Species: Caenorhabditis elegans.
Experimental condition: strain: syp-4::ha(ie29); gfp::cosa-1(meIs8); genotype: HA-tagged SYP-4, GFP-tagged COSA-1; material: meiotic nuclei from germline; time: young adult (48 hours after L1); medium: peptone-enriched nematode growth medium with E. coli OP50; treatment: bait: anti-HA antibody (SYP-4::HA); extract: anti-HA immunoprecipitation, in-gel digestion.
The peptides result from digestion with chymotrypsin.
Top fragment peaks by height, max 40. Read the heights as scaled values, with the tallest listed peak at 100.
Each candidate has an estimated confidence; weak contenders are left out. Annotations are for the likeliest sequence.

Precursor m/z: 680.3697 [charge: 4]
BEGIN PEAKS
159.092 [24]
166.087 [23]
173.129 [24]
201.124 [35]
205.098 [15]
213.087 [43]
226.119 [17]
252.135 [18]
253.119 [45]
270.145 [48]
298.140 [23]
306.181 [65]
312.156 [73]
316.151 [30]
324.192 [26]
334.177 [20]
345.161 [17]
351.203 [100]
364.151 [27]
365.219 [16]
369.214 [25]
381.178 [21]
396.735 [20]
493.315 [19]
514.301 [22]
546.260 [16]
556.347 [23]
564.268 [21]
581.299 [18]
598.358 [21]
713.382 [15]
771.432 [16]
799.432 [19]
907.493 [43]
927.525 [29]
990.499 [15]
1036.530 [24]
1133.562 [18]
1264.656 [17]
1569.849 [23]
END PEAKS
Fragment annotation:
  166.087 y(1)+
  365.219 y(3)+
  493.315 y(4)+
  396.735 y(7)++
  907.493 y(8)+
  1036.530 y(9)+
  1264.656 y(11)+
  598.358 b(5)+
  799.432 b(7)+
  927.525 b(8)+
  1569.849 b(14)+
  771.432 a(7)+
  298.140 int(LDS-H2O)
  316.151 int(LDS)
Candidates:
* KIQLDSNKIVDTVDIEDIGEKKAF (prob. 0.90)
PTMs: none
Theoretical neutral mass: 2717.4487 Da
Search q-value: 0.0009
Stretches of unproven order: K1-D5, S6-N7, I9-V13, I18-E20, K22-A23